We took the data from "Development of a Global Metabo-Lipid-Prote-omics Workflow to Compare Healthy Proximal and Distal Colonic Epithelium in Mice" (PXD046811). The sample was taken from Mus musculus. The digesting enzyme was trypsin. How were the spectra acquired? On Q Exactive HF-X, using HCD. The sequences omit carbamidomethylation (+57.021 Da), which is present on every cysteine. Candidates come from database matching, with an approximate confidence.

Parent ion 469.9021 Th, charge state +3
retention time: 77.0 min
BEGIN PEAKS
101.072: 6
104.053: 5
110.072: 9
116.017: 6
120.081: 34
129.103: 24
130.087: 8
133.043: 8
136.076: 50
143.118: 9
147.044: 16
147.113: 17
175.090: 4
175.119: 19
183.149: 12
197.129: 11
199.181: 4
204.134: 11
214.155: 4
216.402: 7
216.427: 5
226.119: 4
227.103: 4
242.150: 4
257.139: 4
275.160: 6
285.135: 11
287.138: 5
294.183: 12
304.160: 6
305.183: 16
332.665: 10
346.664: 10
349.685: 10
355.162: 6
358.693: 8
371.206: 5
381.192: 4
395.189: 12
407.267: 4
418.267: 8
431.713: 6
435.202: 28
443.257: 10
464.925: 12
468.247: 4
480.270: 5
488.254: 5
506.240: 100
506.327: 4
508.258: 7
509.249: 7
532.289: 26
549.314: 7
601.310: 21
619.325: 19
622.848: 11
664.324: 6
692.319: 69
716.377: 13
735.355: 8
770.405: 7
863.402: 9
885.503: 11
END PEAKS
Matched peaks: y4 (506.24), b5 (692.32), immonium F (120.08), y3 (435.20), b4 (532.29), y5-H2O (601.31), y1 (175.12), y5 (619.33), y6 (716.38), b6^2 (395.19), b5^2 (346.66), y6-H2O^2 (349.69), y6^2 (358.69), immonium C(cam) (133.04), y2 (304.16), a5 (664.32), immonium M (104.05), y2-NH3 (287.14)
ID: FRLDCPLAMER, probability 99%
PTMs: only the fixed ones | Chemical formula: C60H98N18O17S2 | Calculated monoisotopic mass: 1406.6799 Da | Precursor error: +3.3 ppm | Share of listed intensity explained: 49% | From protein: Vacuolar protein sorting-associated protein 28 homolog (Vps28, Q9D1C8) | Position in protein: 99-109 | Protein's organism: Mus musculus | Precursor neutral mass: 1406.684 Da | Residues the ladder does not order: F1-D4